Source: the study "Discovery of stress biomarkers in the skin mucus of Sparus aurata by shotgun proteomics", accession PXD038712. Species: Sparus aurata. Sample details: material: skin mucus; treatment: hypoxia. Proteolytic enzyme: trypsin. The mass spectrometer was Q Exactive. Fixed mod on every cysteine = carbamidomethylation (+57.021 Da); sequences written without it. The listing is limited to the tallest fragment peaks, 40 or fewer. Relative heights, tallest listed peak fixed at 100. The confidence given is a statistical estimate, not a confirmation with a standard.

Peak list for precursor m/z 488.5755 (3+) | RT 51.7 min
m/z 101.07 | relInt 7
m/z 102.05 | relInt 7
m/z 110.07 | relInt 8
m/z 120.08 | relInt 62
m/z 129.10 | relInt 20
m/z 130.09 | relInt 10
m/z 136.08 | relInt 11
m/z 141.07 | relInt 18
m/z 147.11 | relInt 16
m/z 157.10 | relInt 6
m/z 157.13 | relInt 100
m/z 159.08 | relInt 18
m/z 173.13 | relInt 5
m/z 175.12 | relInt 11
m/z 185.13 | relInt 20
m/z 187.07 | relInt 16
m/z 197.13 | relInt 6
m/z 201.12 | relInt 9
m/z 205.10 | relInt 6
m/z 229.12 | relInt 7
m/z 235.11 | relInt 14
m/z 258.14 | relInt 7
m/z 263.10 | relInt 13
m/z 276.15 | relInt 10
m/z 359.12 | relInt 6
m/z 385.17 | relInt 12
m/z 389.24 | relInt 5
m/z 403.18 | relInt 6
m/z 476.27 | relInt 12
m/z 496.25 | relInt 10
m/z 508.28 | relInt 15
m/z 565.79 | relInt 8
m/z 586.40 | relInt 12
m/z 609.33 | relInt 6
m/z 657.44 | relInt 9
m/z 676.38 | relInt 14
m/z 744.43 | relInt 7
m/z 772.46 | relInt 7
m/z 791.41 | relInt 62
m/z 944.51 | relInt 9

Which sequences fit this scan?
1. ADFDAGDDAVALRK (0.99)

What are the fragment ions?
120.08 (F immonium); 129.10 (y1-H2O); 130.09 (y1-NH3); 147.11 (y1); 159.08 (a2); 187.07 (b2); 359.12 (internal DAGD); 508.28 (y10^2+); 565.79 (y11^2+); 586.40 (y5); 657.44 (y6); 772.46 (y7); 944.51 (y9)

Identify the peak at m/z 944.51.
Peak m/z 944.51 -> y9: the last 9 residues (GDDAVALRK), charge 1+.

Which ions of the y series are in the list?
y1, y5, y6, y7, y9, y10 and y11.